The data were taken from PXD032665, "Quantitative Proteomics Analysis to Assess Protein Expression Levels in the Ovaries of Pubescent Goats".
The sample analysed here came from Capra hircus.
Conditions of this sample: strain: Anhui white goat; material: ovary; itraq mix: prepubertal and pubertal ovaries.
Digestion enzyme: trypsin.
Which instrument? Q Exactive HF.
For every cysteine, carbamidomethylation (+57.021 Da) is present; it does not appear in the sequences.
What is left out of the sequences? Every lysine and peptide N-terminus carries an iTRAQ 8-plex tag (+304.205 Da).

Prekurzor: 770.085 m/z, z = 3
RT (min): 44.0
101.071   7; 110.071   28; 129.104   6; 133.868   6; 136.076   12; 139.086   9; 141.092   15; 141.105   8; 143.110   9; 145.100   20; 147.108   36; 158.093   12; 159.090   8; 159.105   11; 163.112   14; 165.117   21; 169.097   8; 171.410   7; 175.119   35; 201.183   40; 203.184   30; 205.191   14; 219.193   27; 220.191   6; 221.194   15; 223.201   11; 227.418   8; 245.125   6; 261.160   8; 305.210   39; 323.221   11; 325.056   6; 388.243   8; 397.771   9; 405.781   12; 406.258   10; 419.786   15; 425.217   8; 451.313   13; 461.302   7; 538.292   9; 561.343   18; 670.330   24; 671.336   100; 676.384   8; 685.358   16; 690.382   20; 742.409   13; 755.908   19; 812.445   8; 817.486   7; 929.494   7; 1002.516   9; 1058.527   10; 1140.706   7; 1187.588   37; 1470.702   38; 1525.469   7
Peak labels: 175.12 (y1 +R) | 425.22 (y3 +YS) | 538.29 (y4 +I) | 685.36 (y5 +F) | 929.49 (y7 +ML) | 1058.53 (y8 +E) | 1187.59 (y9 +E) | 1470.70 (y12 +PAD) | 406.26 (b1 +T) | 419.79 (b2^2 +K) | 561.34 (b5^2 +PAD) | 690.38 (b7^2 +EE) | 755.91 (b8^2 +M) | 812.45 (b9^2 +L) | 158.09 (y1-NH3) | 245.13 (y2-NH3) | 136.08 (immonium Y)
Possible identities:
* TKPADEEMLFIYSR (near certain)
Monoisotopic mass: 2307.2394 Da; Intensity explained: 30%; Bond coverage: 10 of 13; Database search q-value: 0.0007; Protein: Acyl-CoA-binding protein (DBI, A0A8C2XT85); Taxon: Capra hircus; Order not shown by the fragments: P3-D5, Y12-S13